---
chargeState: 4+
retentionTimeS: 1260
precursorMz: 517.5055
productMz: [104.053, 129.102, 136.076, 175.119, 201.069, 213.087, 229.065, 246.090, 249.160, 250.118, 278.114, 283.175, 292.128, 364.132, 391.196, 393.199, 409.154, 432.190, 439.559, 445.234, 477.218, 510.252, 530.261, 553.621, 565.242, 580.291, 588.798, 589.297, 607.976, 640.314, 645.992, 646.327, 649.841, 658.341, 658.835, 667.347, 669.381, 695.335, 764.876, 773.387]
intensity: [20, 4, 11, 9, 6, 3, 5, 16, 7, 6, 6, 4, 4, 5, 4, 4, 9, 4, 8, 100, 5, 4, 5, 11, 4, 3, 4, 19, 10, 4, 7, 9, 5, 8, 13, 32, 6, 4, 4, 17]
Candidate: MNYLPDPGRYSHAAYRR
Confidence in the match: 0.90
Mods: none | Calculated monoisotopic mass: 2065.9905 Da | Backbone bonds with an ion: 6 of 16 | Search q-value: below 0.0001 | Species: Akkermansia muciniphila | Observed mass: 2065.993 Da | Order taken from the database: P5-D6, P7-R16
Peak identities: 175.12 y(1)+, 667.35 y(11)++, 445.23 y(11)+++, 773.39 y(13)++, 553.62 y(14)+++, 607.98 y(15)+++, 645.99 y(16)+++, 246.09 b(2)+, 409.15 b(3)+, 658.34 y(11)-H2O++, 658.84 y(11)-NH3++, 764.88 y(13)-NH3++, 229.07 b(2)-NH3+, 213.09 internal PD, 250.12 internal NY-CO, 278.11 internal NY, 391.20 internal NYL, 104.05 M immonium, 136.08 Y immonium, 646.33 y(16)+++ isotope

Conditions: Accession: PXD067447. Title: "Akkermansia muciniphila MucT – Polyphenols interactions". This sample is of Akkermansia muciniphila ATCC BAA-835 origin. Sample conditions: strain: MucT (ATCC BAA-835); material: cells; medium: basal medium; treatment: vehicle control; time: 12 h. The peptides result from digestion with trypsin. Acquired on Orbitrap Exploris 480 with HCD.